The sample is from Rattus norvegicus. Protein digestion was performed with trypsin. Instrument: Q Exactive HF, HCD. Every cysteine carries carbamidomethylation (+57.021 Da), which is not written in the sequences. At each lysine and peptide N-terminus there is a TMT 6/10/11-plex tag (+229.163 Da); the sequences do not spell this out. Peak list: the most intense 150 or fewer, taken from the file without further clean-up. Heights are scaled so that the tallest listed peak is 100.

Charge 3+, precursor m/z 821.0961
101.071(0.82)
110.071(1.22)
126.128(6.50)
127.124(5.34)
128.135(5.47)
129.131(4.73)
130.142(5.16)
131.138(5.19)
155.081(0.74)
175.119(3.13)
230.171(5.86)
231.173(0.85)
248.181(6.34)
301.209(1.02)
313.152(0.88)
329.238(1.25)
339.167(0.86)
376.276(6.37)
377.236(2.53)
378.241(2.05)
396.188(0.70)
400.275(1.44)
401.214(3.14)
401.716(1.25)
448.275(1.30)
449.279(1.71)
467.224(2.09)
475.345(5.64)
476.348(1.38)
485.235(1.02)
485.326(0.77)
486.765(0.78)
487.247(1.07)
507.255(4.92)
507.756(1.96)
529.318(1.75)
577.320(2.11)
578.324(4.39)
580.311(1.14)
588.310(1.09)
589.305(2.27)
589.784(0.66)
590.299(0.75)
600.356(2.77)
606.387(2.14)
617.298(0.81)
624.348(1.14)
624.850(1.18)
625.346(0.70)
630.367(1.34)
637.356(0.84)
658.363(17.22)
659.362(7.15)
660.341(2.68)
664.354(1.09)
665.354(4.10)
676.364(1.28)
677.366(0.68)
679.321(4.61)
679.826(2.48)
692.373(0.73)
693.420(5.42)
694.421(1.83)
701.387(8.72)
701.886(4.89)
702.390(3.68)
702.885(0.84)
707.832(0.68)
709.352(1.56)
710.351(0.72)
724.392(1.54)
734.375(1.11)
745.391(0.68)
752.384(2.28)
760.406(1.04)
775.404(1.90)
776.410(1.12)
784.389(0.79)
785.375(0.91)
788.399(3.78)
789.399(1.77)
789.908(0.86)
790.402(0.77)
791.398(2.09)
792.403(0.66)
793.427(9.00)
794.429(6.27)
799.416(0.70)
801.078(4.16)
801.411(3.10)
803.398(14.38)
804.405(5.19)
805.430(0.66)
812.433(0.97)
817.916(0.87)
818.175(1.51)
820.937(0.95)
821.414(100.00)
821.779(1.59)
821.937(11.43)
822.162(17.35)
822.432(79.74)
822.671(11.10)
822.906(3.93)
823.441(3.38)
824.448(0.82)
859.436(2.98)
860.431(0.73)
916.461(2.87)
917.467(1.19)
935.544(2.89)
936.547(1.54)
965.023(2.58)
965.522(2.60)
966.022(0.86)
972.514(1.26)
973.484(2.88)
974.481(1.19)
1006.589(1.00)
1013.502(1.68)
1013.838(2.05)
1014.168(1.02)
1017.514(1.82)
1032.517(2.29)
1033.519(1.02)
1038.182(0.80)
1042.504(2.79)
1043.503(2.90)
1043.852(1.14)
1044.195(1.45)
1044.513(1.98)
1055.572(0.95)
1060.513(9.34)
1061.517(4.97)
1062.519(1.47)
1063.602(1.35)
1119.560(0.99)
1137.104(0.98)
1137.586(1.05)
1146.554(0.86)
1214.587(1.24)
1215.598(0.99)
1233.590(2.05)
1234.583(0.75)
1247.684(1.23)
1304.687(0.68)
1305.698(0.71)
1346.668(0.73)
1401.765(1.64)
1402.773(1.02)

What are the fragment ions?
1060.51: b8, 701.39: y12^2+, 126.13: tag reporter, 376.28: y1, 230.17: cleaved tag, 475.35: y2, 128.14: tag reporter, 693.42: y4, 127.12: tag reporter, 131.14: tag reporter, 130.14: tag reporter, 1061.52: b8 isotope, 701.89: y12^2+ isotope, 129.13: tag reporter, 788.40: b5, 702.39: y12^2+ 2nd isotope, 1043.50: b8-H2O isotope, 935.54: y6, 973.48: b7, 916.46: b6, 1042.50: b8-H2O, 660.34: b4, 1032.52: a8, 589.31: b3, 606.39: y3, 467.22: PGPSGA internal, 1044.51: b8-H2O 2nd isotope, 694.42: y4 isotope, 789.40: b5 isotope, 1401.77: y12, 936.55: y6 isotope, 1062.52: b8 2nd isotope, 476.35: y2 isotope, 1063.60: y8, 1214.59: b10, 1247.68: y10, 917.47: b6 isotope, 974.48: b7 isotope, 624.85: y10^2+ isotope, 624.35: y10^2+, 760.41: a5, 1033.52: a8 isotope, 1402.77: y12 isotope, 1006.59: y7, 1215.60: b10 isotope, 313.15: PSGA internal, 339.17: SPGP internal, 231.17: cleaved tag isotope, 702.89: y12^2+ 3rd isotope, 101.07: immonium Q, 790.40: b5 2nd isotope, 692.37: y12-H2O^2+, 625.35: y10^2+ 2nd isotope, 396.19: PGPSG internal, 805.43: y5-NH3

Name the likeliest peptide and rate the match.
TEEAQQGSPGPSGALESMVK, probability 99%

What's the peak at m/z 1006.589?
The ion observed at m/z 1006.589 is y7. It represents the last 7 residues (ALESMVK), charge 1+.